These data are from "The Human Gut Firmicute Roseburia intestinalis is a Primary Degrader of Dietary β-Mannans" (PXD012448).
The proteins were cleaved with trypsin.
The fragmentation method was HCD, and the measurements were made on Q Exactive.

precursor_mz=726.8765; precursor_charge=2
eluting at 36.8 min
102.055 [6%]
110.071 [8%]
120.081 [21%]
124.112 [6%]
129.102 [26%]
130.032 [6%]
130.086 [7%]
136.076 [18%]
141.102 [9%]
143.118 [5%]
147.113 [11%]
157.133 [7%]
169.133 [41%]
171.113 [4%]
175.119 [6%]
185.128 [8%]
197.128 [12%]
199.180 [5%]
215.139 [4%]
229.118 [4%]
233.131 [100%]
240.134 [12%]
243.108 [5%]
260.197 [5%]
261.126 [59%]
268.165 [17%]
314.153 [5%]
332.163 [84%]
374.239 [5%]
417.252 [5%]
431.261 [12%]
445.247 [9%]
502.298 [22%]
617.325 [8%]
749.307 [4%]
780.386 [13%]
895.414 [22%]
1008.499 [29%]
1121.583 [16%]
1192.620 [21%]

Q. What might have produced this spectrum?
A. M(ox)IAIIDYDAGNLK
Posterior probability: 0.99

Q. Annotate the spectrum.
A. a2 (233.131) | b3 (332.163) | b2 (261.126) | y9 (1008.499) | y1-H2O (129.102) | y8 (895.414) | y5 (502.298) | y11 (1192.620) | imm(Y) (136.076) | b3-CH4SO (268.165) | y10 (1121.583) | y7 (780.386) | y4 (431.261) | b2-CH4SO (197.128) | y1 (147.113) | b4 (445.247) | internal IA (185.128) | y6 (617.325) | y1-NH3 (130.086) | internal IA-CO (157.133) | a4 (417.252) | y2 (260.197) | y3 (374.239) | b3-H2O (314.153) | internal AGN (243.108) | internal ID (229.118)

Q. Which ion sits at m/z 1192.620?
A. m/z 1192.620 is due to y11, that is, the last 11 residues (AIIDYDAGNLK), charge 1+.